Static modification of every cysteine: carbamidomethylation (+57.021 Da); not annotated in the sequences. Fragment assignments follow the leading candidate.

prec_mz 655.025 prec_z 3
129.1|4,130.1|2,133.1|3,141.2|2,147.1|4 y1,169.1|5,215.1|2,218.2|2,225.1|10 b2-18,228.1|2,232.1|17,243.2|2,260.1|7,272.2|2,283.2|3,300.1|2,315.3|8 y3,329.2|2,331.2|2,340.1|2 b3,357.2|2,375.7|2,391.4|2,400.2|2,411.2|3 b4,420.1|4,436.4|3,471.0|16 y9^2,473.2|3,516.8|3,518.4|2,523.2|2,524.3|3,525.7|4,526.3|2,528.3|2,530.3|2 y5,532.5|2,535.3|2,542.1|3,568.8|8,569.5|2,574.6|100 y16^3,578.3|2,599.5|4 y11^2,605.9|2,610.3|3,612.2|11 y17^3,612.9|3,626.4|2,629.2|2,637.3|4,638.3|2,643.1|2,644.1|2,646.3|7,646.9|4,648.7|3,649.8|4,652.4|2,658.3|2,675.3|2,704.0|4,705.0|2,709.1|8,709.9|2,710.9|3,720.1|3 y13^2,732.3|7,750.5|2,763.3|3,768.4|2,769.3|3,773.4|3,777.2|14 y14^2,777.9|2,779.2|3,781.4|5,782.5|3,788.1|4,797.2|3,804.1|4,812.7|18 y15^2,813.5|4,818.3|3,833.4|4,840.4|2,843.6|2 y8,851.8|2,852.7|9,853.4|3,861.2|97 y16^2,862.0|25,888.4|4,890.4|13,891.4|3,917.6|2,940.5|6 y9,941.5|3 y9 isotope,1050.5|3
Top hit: (ac)-SLPANQIKEPGKQSQPAK
Conf.: 0.99
Modified residues: acetylation on the N-terminus
Monoisotopic mass: 1962.0534 Da
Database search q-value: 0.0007
Protein: Potassium channel tetramerisation domain containing 14 (Kctd14, A0A0U1RNG7)
Order taken from the database: Q6-I7, K8-E9, G11-Q13, S14-Q15, P16-A17

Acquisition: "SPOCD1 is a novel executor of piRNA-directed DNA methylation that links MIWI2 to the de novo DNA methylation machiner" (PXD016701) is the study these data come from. Species of origin: Mus musculus. Experimental condition: material: foetal testis; time: embryonic day 16.5; genotype: wild type; treatment: benzonase; extract: anti-HA immunoprecipitation. Digestion protease: trypsin. Fragmentation was carried out by HCD, with Orbitrap Fusion Lumos as the instrument. Low-resolution MS/MS; allow 0.5 m/z on fragment masses.